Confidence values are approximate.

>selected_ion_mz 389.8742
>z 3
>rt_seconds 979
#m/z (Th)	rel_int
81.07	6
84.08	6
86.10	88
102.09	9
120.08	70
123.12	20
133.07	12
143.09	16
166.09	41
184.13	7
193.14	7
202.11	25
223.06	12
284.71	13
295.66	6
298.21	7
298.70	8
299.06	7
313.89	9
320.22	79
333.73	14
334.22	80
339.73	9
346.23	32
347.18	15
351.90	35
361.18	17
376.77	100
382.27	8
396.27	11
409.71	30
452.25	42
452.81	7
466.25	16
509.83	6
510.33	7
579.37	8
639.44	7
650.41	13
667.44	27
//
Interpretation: RRNYMPLAF [high]
Formula: C53H82N16O12S
Calculated monoisotopic mass: 1166.6019 Da
Matched intensity: 29%
Neutral mass: 1166.601 Da
Marked peaks: imm. L/I at 86.10, imm. F at 120.08, y1 at 166.09, b6^2+ at 409.71, b5^2+ at 361.18, b7^2+ at 466.25, b4^2+ at 295.66

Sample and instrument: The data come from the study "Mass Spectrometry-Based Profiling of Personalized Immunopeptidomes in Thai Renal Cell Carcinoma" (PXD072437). Origin (species): Homo sapiens. Sample preparation did not include digestion with a protease. The spectra were recorded on Q Exactive HF.